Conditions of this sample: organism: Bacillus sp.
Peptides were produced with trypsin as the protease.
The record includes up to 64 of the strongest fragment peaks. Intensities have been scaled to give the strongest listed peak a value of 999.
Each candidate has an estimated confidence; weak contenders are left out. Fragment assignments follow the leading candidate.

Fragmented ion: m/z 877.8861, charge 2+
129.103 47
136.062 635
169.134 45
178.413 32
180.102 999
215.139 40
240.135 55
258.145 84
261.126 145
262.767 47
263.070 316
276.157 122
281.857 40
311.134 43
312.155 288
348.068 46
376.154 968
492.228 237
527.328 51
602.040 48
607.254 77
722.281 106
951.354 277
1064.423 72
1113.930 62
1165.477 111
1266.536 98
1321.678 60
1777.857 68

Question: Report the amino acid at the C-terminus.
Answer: Residue: lysine (K).

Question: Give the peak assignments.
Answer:
276.157  y2 +EK
492.228  y4 +TD
607.254  y5 +D
722.281  y6 +D
951.354  y8 +ND
1064.423  y9 +L
1165.477  y10 +T
1266.536  y11 +T
261.126  b2 +LM(+15.99)
376.154  b3 +D
129.103  y1-H2O
258.145  y2-H2O
312.155  b3-CH4SO
215.139  internal LT
263.070  internal M(+15.99)D

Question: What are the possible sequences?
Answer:
1) LM(+15.99)DLTTLNDDDTDEK, probability 0.99

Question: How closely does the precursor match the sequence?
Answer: The error is +0.7 ppm relative to the theoretical m/z of 877.8855.

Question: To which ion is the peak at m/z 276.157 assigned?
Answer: Peak m/z 276.157 -> y2: the last 2 residues (EK), charge 1+.

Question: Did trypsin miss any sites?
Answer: Missed cleavages: none.

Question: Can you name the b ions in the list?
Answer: b2 and b3.